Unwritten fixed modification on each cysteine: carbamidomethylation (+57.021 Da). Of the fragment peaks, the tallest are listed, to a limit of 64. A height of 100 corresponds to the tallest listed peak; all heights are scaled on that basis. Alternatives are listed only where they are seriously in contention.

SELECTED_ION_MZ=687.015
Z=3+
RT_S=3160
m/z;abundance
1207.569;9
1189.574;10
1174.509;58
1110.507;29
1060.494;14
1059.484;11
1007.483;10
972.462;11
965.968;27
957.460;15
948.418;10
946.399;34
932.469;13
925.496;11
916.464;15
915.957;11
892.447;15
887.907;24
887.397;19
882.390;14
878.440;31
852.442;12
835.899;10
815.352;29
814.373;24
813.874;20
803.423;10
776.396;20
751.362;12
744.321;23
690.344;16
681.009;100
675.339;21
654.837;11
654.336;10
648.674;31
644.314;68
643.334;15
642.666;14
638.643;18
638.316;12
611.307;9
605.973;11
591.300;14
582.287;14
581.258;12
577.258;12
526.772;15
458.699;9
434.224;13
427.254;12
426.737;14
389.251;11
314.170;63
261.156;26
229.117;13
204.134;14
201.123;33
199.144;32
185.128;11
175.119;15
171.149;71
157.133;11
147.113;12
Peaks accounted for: none made
Interpretation: unassigned
Neutral mass: 2058.023 Da

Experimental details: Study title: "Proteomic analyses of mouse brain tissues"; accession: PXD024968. Origin (species): Mus musculus. enzyme=trypsin. Which instrument and fragmentation? Q Exactive HF and HCD.